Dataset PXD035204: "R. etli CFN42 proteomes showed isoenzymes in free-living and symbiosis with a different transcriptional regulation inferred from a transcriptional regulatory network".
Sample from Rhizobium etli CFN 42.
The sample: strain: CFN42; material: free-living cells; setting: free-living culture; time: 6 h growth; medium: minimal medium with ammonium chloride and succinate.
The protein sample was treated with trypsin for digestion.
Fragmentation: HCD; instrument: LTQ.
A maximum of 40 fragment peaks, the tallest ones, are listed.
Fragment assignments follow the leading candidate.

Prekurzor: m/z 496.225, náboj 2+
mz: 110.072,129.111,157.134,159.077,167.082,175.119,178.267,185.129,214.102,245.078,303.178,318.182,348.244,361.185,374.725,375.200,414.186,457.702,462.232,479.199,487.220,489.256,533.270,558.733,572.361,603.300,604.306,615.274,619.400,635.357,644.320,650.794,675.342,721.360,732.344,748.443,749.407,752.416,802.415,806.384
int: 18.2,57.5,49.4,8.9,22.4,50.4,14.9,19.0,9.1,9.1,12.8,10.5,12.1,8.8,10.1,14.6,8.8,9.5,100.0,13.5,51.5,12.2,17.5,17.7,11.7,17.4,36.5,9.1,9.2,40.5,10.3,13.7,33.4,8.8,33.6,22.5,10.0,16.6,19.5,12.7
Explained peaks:
y1 +R	175.119
y2 +Q	303.178
y3 +W	489.256
y4 +N	603.300
y5 +E	732.344
prec-H2O^2	487.220
Match: QMENWQR
Confidence in the match: 99%
Modified residues: none | Formula: C41H62N14O13S | Intensity explained: 21% | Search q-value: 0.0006 | Protein: Probable 3-oxoacyl-(Acyl-acp) synthase II protein (RHE_CH02476, Q2K7D3) | Organism: Rhizobium etli | Observed mass: 990.435 Da